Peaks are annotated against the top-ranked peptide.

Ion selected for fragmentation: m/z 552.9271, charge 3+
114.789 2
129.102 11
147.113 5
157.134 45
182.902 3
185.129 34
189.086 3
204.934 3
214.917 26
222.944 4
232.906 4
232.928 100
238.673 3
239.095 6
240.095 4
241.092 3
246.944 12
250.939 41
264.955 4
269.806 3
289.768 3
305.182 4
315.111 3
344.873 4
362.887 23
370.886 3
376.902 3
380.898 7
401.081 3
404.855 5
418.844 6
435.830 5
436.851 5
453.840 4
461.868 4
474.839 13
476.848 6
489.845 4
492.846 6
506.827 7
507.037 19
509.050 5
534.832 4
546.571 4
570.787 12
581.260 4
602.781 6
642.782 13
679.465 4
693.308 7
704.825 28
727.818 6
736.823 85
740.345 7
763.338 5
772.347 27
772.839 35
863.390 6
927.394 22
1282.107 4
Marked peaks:
m/z 736.823: y14++
m/z 157.134: a2+
m/z 185.129: b2+
m/z 704.825: y14-CH4SO++
m/z 772.347: y15++
m/z 927.394: y9+
m/z 642.782: y12++
m/z 129.102: y1-H2O+
m/z 693.308: y13++
m/z 740.345: y15-CH4SO++
m/z 863.390: y9-CH4SO+
m/z 727.818: y14-H2O++
m/z 147.113: y1+
m/z 763.338: y15-H2O++
m/z 581.260: y5+
m/z 305.182: y3+
Possible peptides: {"LASTNDKGSMAM(+15.99)ESAK": "95%"}
Modified residues: oxidation on M12; Calculated mass: 1655.7495 Da; Precursor error: +6.0 ppm; Source protein: Estrogen receptor (ESR1, P03372); Position in protein: 165-180; Organism: Homo sapiens; Neutral mass: 1655.759 Da

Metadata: Source species: Homo sapiens. Proteins were digested with trypsin. The spectra were recorded with HCD fragmentation.